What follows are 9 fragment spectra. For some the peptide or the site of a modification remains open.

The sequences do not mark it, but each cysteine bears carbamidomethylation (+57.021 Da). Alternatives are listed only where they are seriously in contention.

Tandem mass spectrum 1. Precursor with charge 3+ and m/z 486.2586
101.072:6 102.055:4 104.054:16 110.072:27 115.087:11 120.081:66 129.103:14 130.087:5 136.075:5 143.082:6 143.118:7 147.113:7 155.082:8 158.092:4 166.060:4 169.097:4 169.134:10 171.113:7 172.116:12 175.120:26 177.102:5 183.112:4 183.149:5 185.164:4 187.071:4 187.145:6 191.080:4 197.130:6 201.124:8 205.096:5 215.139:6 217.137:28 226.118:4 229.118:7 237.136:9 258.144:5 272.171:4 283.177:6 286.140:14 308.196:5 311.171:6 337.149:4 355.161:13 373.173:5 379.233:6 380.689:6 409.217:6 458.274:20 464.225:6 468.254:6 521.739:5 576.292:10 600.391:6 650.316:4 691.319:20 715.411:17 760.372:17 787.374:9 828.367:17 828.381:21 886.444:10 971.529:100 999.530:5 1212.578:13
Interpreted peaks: {"y1": 147.113, "y5": 650.316, "y6": 787.374, "y7": 886.444, "y8": 999.530, "b2": 205.096, "y1-H2O": 129.103, "y1-NH3": 130.087, "y2-H2O": 258.144, "y4-NH3++": 237.136, "a2": 177.102, "internal GGPV": 311.171, "immonium E": 102.055, "immonium H": 110.072, "immonium F": 120.081}
Peptide: FGGPVIVHCLTEK, high
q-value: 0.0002
From protein: 1-deoxy-D-xylulose-5-phosphate synthase (dxs2, A0ABY3YX40)
Measured neutral mass: 1455.754 Da

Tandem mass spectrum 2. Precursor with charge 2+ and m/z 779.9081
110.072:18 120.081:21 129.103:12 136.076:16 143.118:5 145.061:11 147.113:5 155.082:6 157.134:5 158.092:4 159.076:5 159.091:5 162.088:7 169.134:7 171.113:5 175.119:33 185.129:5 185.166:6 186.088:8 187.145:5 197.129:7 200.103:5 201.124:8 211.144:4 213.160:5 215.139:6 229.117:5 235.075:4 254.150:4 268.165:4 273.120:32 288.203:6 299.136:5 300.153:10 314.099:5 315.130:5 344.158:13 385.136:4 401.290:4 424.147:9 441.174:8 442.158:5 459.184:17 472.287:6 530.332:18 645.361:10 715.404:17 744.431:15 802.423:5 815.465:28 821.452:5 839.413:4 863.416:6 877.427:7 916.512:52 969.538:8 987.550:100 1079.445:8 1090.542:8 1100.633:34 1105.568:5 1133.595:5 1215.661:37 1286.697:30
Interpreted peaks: {"y1": 175.119, "y2": 288.203, "y3": 401.290, "y4": 530.332, "y5": 645.361, "y6": 744.431, "y7": 815.465, "y8": 916.512, "y9": 987.550, "y10": 1100.633, "y11": 1215.661, "y12": 1286.697, "b2": 145.061, "b3": 273.120, "b4": 344.158, "b5": 459.184, "y1-NH3": 158.092, "y9-H2O": 969.538, "b5-H2O": 441.174, "b5-NH3": 442.158, "internal AV-CO": 143.118, "internal IA-CO": 157.134, "internal AV": 171.113, "internal IA": 185.129, "internal GQ": 186.088, "internal QA": 200.103, "internal DI-CO": 201.124, "internal DI": 229.117, "internal QAD": 315.130}
Peptide: SGQADIATAVDEILR, high
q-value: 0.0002
Measured neutral mass: 1557.802 Da

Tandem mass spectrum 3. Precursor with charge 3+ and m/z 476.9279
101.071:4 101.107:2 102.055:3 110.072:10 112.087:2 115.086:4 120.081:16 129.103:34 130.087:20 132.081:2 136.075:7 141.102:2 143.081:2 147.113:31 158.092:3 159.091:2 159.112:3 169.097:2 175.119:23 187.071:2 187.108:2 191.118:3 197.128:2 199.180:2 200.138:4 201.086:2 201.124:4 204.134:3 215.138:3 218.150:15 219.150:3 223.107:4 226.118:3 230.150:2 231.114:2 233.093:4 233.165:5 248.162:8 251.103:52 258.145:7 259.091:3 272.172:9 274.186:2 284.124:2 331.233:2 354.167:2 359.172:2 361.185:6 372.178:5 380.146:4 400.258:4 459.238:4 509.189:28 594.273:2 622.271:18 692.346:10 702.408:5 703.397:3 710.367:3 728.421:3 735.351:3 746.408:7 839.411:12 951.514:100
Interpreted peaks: {"y1": 147.113, "y2": 218.150, "y8": 746.408, "b2": 143.081, "y1-H2O": 129.103, "y1-NH3": 130.087, "y2-H2O": 200.138, "y2-NH3": 201.124, "a2": 115.086, "immonium K": 101.107, "immonium E": 102.055}
Peptide: AAAENIIPTTTGAAK, fairly high
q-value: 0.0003
From protein: Glyceraldehyde-3-phosphate dehydrogenase 2 (gap2, A0ABY3Z951)
Measured neutral mass: 1427.762 Da

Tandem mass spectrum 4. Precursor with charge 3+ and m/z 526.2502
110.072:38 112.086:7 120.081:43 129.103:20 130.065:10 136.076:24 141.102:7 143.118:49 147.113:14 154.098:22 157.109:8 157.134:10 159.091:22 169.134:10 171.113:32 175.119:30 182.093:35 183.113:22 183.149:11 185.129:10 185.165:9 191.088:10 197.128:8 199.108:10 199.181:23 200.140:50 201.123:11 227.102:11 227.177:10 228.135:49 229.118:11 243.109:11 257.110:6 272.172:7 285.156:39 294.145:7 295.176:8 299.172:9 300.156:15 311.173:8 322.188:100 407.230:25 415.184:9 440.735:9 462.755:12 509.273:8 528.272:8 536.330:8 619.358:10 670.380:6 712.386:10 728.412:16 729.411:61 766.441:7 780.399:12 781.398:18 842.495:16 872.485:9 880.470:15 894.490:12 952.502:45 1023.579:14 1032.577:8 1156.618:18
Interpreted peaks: {"y1": 147.113, "y1-H2O": 129.103, "immonium H": 110.072, "immonium F": 120.081, "immonium W": 159.091}
Peptide: WPHAWTTFANSMK, low
Measured neutral mass: 1575.729 Da

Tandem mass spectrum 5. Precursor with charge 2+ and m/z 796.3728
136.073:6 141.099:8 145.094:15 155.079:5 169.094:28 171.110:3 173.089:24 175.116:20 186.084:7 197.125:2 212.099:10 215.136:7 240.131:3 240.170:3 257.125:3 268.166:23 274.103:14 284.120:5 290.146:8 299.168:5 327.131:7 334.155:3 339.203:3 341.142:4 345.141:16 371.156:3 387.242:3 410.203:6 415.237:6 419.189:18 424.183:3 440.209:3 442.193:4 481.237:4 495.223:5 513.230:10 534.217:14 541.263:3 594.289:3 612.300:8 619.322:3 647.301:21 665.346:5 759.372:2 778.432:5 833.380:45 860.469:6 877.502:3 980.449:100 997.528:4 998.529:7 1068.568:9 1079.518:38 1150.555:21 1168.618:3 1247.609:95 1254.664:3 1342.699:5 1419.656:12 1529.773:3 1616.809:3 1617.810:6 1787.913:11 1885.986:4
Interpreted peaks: {"y2": 290.146, "y3": 419.189, "y4": 534.217, "y5": 647.301, "y6": 833.380, "y7": 980.449, "y8": 1079.518, "y9": 1150.555, "y10": 1247.609, "y12": 1419.656, "b4": 345.141, "b5": 442.193, "b6": 513.230, "b7": 612.300, "b8": 759.372, "b4-H2O": 327.131, "b5-H2O": 424.183, "b6-H2O": 495.223, "b7-H2O": 594.289, "internal PAV": 268.166, "internal TGD": 274.103, "internal FW": 334.155, "internal TGDP": 371.156, "internal PAVF": 415.237}
Peptide: ATGDPAVFWLDEDR, high
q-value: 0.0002
From protein: Isocitrate dehydrogenase [NADP] (icd2, A0ABY3ZAJ5)
Measured neutral mass: 1590.731 Da

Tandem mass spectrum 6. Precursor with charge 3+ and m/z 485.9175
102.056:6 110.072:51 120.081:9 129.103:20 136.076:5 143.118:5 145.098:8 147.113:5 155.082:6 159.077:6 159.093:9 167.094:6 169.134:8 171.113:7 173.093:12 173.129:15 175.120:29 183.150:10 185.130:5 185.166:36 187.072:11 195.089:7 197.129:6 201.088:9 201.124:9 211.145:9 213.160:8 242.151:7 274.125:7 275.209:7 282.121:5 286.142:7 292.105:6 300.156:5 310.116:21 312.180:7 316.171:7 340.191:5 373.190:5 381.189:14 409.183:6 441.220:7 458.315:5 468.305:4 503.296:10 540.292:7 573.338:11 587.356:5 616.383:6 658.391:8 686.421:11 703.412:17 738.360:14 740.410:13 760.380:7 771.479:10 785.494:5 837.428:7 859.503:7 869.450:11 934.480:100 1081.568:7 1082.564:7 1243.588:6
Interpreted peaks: {"y1": 175.120, "y5": 738.360, "y6": 837.428, "y7": 934.480, "y10": 1243.588, "b2": 213.160, "a2": 185.166, "internal DGH": 310.116, "internal VDGH": 409.183, "immonium E": 102.056, "immonium H": 110.072, "immonium F": 120.081, "immonium W": 159.093}
Peptide: LVDGHPVTFWER, fairly high
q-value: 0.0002
From protein: Phosphotransferase enzyme family protein (SRIMR7_08490, A0ABY3YVW7)
Measured neutral mass: 1454.731 Da

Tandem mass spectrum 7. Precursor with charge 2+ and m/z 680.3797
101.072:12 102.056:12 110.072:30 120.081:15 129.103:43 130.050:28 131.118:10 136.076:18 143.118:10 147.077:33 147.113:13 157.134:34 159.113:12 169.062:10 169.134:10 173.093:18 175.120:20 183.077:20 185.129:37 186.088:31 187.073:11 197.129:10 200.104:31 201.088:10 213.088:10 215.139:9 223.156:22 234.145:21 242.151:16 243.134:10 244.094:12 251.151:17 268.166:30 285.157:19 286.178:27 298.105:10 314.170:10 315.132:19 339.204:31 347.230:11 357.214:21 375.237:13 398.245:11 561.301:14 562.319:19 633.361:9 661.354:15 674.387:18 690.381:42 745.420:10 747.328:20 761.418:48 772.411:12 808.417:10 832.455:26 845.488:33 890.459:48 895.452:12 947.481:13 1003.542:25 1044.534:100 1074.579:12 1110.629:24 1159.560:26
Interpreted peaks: {"y1": 147.113, "y2": 234.145, "y3": 347.230, "y6": 562.319, "y7": 633.361, "y8": 690.381, "y9": 761.418, "y10": 890.459, "y11": 1003.542, "y12": 1074.579, "b2": 185.129, "b3": 286.178, "b4": 357.214, "y1-H2O": 129.103, "b3-H2O": 268.166, "b4-H2O": 339.204, "a2": 157.134, "internal GAG": 186.088, "internal AGA": 200.104, "internal ALE": 314.170, "immonium E": 102.056}
Peptide: ALTALEAGAGSAISK, high
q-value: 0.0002
From protein: Replication-associated recombination protein A (rarA, A0ABY3ZCK6)
Measured neutral mass: 1358.745 Da

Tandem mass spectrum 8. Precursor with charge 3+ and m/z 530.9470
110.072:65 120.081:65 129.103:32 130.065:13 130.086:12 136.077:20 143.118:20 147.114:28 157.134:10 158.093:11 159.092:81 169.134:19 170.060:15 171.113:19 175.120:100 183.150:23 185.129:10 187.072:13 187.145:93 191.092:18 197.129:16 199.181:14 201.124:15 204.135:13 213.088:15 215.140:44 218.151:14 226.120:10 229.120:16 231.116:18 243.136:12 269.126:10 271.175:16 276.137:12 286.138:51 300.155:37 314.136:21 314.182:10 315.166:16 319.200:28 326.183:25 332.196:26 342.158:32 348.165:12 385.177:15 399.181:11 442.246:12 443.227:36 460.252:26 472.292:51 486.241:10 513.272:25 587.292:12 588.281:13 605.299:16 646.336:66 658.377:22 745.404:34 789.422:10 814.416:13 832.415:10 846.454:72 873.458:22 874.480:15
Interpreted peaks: {"y1": 147.114, "y2": 204.135, "y3": 332.196, "y4": 460.252, "y5": 646.336, "y8": 873.458, "b2": 276.137, "b5": 605.299, "b8": 832.415, "y1-H2O": 129.103, "y1-NH3": 130.086, "y3-H2O": 314.182, "y3-NH3": 315.166, "y4-H2O": 442.246, "y4-NH3": 443.227, "b4-H2O": 486.241, "b5-H2O": 587.292, "b5-NH3": 588.281, "b8-H2O": 814.416, "immonium F": 120.081, "immonium W": 159.092}
Peptide: QFIDTLGGLWQQGK, high
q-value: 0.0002
From protein: NAD(P)H dehydrogenase (Quinone) (SRIMR7_17385, A0ABY3Z0U8)
Measured neutral mass: 1589.819 Da

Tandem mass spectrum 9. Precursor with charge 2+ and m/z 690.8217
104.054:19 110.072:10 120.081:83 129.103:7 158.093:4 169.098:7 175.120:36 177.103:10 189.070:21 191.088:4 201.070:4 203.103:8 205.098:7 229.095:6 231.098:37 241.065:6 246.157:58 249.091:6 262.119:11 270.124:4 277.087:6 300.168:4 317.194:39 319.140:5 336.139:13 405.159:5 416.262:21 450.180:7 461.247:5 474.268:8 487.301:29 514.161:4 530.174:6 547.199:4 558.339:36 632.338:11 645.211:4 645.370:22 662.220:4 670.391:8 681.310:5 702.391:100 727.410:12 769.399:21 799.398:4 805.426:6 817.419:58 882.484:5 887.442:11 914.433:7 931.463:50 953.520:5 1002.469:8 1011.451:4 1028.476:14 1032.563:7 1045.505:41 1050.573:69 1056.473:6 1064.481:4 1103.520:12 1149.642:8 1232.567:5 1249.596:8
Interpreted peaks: {"y1": 175.120, "y2": 246.157, "y3": 317.194, "y4": 416.262, "y5": 487.301, "y6": 558.339, "y7": 645.370, "y8": 702.391, "y9": 817.419, "y10": 931.463, "y11": 1045.505, "y13": 1249.596, "b2": 189.070, "b3": 336.139, "b4": 450.180, "y1-NH3": 158.093, "y3-NH3": 300.168, "y10-NH3": 914.433, "y11-NH3": 1028.476, "y13-NH3": 1232.567, "b5-NH3": 547.199, "b6-NH3": 662.220, "internal GF-CO": 177.103, "internal GF": 205.098, "internal NN": 229.095, "internal FN": 262.119, "internal GFN": 319.140, "immonium M": 104.054, "immonium F": 120.081}
Peptide: MGFNNDGSAAVAAR, high
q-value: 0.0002
From protein: Dihydroorotate dehydrogenase (quinone) (pyrD, A0ABY3ZBJ7)
Measured neutral mass: 1379.629 Da

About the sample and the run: The sample material stems from Streptomyces rimosus subsp. rimosus. Digestion was done with trypsin. Note that the instrument was Q Exactive HF. These are deconvoluted peaks, so an ion of higher charge, the precursor included, can appear at its 1+ m/z.